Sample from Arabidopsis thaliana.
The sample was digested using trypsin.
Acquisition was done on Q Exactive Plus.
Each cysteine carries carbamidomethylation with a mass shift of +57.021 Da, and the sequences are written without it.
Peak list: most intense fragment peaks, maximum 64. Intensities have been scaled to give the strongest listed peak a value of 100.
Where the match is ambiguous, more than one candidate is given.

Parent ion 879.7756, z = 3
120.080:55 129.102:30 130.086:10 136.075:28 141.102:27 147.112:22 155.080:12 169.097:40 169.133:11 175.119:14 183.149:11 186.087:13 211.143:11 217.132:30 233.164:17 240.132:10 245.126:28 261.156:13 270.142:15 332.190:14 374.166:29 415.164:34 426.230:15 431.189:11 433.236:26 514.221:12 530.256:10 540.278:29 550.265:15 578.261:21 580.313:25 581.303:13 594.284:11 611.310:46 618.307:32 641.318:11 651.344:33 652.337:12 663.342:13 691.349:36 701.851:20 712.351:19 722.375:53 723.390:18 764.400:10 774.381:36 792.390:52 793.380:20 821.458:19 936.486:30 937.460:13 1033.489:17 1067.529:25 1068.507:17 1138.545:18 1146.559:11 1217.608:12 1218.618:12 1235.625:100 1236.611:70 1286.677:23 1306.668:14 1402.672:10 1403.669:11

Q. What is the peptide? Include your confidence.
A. PFEGFLTPSGLANAPAMDVAAFTNAK - high

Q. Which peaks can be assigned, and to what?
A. {"1235.625": "y12+", "120.080": "imm. F", "722.375": "y7+", "792.390": "b7+", "169.097": "int(AP)", "691.349": "b6+", "774.381": "b7-H2O+", "415.164": "int(PAMD)", "651.344": "y6+", "618.307": "y12++", "129.102": "y1-H2O+", "217.132": "a2+", "936.486": "y9+", "374.166": "b3+", "540.278": "int(PSGLAN)", "245.126": "b2+", "141.102": "int(AP-CO)", "433.236": "y4+", "580.313": "y5+", "1067.529": "y10+", "147.112": "y1+", "578.261": "b5+", "701.851": "y14-H2O++", "821.458": "y8+", "1138.545": "y11+", "1033.489": "b10+", "233.164": "int(FL-CO)", "550.265": "a5+", "426.230": "int(PSGLA)", "332.190": "y3+", "1306.668": "y13+", "261.156": "int(FL)", "186.087": "int(AN)", "1218.618": "b12+ 13C", "1217.608": "b12+", "1403.669": "y14-NH3+", "431.189": "b4+", "130.086": "y1-NH3+", "1402.672": "y14-H2O+", "240.132": "int(APA)", "764.400": "a7+"}

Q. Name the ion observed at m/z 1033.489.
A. Peak at m/z 1033.489, assigned b10+: the first 10 residues (PFEGFLTPSG), charge 1+.

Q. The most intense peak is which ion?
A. You are looking at y12+ at m/z 1235.625, which corresponds to the last 12 residues (PAMDVAAFTNAK), charge 1+.

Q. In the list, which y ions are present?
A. y1, y3, y4, y5, y6, y7, y8, y9, y10, y11, y12 and y13.

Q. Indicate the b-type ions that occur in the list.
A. b2, b3, b4, b5, b6, b7, b10 and b12.